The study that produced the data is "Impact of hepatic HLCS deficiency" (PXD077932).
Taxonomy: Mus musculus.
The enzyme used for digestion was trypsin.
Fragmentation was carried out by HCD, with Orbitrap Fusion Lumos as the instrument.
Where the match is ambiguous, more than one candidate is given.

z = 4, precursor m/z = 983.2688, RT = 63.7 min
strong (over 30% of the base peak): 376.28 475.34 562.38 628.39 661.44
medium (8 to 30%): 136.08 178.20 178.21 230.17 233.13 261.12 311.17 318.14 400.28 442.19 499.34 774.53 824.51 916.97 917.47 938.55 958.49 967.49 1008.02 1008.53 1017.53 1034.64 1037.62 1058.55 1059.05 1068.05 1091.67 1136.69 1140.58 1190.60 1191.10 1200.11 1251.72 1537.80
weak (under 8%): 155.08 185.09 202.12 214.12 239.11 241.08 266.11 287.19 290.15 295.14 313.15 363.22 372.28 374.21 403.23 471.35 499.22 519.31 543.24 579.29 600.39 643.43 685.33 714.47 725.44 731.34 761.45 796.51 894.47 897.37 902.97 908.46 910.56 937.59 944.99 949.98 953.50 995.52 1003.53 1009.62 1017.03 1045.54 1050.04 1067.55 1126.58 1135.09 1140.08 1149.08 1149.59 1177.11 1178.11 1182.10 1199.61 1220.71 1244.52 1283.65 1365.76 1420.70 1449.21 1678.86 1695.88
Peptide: (tmt)-GLVEPVNVVDNGDGTHTVTYTPSQEGPYIVSVK(tmt)
Estimated probability: 99%
Also possible: -
Elemental formula: C169[13C]8H279N41[15N]2O57; Monoisotopic mass: 3929.0464 Da; Error: -0.1 ppm; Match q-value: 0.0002; Species: Mus musculus
Fragment assignments:
661.44 → y4
562.38 → y3
628.39 → b4
376.28 → y1
475.34 → y2
1059.05 → b19-H2O(2+) 13C
774.53 → y5
938.55 → b7
233.13 → internal PY-CO
1191.10 → b21-NH3(2+)
499.34 → b3
824.51 → b6
1037.62 → b8
1251.72 → b10
230.17 → intact tag
261.12 → internal PY
1034.64 → y7
1091.67 → y8
967.49 → b17(2+)
1136.69 → b9
958.49 → b17-H2O(2+)
400.28 → b2
1068.05 → b19(2+) 13C
1058.55 → b19-H2O(2+)
1008.53 → b18-H2O(2+) 13C
1190.60 → b21-H2O(2+)
917.47 → b16(2+) 13C
318.14 → internal GPY
1017.53 → b18(2+) 13C
311.17 → internal PVN
1200.11 → b21(2+) 13C
1537.80 → b13
1140.58 → b20-NH3(2+)
1008.02 → b18-H2O(2+)
136.08 → imm. Y
442.19 → internal PSQE
916.97 → b16(2+)
1067.55 → b19(2+)
1695.88 → b15
937.59 → y6
1149.59 → b20(2+) 13C
1017.03 → b18(2+)
155.08 → internal GP
372.28 → a2
313.15 → internal PSQ
1199.61 → b21(2+)
374.21 → internal PYI
600.39 → a4
295.14 → internal PSQ-H2O
287.19 → b1
725.44 → b5
1220.71 → y9
1365.76 → b11
471.35 → a3
908.46 → b16-NH3(2+)
499.22 → internal PSQEG
1678.86 → b15-NH3
796.51 → a6
910.56 → a7
1009.62 → a8
1149.08 → b20(2+)
239.11 → internal TH
1140.08 → b20-H2O(2+)
643.43 → y4-H2O
185.09 → internal PS
214.12 → internal VN